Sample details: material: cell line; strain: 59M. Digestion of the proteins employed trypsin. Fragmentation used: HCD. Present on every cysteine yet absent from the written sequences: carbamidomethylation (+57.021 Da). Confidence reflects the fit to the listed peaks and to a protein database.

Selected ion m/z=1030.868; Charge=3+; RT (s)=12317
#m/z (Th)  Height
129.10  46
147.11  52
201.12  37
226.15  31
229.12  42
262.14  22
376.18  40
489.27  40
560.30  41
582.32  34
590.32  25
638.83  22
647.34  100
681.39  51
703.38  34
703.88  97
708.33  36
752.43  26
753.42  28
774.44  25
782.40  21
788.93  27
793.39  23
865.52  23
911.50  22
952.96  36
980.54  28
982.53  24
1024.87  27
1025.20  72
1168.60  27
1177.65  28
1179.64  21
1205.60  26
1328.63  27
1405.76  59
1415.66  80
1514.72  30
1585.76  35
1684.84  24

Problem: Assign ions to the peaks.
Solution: y1 +K at 147.11, y2 +D at 262.14, y3 +N at 376.18, y4 +L at 489.27, y5 +A at 560.30, y7 +TL at 774.44, y8 +H at 911.50, y9 +A at 982.53, y11 +GE at 1168.60, y12 +C at 1328.63, y13 +S at 1415.66, y13^2+ at 708.33, y14 +V at 1514.72, y15 +A at 1585.76, y15^2+ at 793.39, y16 +V at 1684.84, y23^2+ at 1205.60, b2 +KP at 226.15, b5 +EQV at 582.32, b6 +V at 681.39, b7 +A at 752.43, b8 +L at 865.52, b9 +D at 980.54, b11 +AQ at 1179.64, b11^2+ at 590.32, b12^2+ +N at 647.34, b13^2+ +I at 703.88, b14^2+ +V at 753.42, b15^2+ +A at 788.93, y1-18 at 129.10, b12-17^2+ at 638.83, p-18^3+ at 1024.87, p-17^3+ at 1025.20, int LD-28 at 201.12, int LD at 229.12

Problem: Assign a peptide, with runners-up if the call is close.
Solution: KPEQVVALDAQNIVAVSCGEAHTLALNDK
Probability correct: 0.99

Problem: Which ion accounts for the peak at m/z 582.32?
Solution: m/z 582.32 is labelled b5, which refers to the first 5 residues (KPEQV), charge 1+.

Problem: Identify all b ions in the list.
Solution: b2, b5, b6, b7, b8, b9, b11, b12, b13, b14 and b15.

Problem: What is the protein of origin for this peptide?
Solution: Probable E3 ubiquitin-protein ligase HERC4 (HERC4, Q5GLZ8), residues 74 to 102.